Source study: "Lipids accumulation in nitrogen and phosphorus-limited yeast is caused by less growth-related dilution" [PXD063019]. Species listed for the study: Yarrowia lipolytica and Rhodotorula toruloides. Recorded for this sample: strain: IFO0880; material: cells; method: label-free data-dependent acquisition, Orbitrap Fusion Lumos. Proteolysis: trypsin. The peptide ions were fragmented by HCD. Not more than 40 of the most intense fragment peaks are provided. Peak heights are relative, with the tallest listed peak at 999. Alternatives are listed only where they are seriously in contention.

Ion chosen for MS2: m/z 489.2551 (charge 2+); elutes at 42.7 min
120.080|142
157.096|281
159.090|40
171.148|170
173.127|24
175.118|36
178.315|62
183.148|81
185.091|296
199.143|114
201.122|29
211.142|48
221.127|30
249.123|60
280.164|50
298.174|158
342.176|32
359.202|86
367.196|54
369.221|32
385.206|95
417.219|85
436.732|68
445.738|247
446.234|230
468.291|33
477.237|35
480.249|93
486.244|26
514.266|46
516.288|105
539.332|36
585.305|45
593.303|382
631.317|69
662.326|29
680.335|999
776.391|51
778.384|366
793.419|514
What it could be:
1) SPLSFSPSR, probability 0.99
Modifications: none
Explained intensity: 76%
Cleavages seen: 7 of 8
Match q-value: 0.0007
Observed mass: 976.496 Da
Annotated peaks: y1 = 175.118, y3 = 359.202, y4 = 446.234, y5 = 593.303, y6 = 680.335, y7 = 793.419, y8++ = 445.738, b2 = 185.091, b3 = 298.174, b4 = 385.206, y3-NH3 = 342.176, y6-H2O = 662.326, y7-NH3 = 776.391, y8-H2O++ = 436.732, b3-H2O = 280.164, b4-H2O = 367.196, b5-H2O = 514.266, a2 = 157.096, precursor-H2O++ = 480.249, int. LS-CO = 173.127, int. PL-CO = 183.148, int. LS = 201.122, int. PL = 211.142, imm(F) = 120.080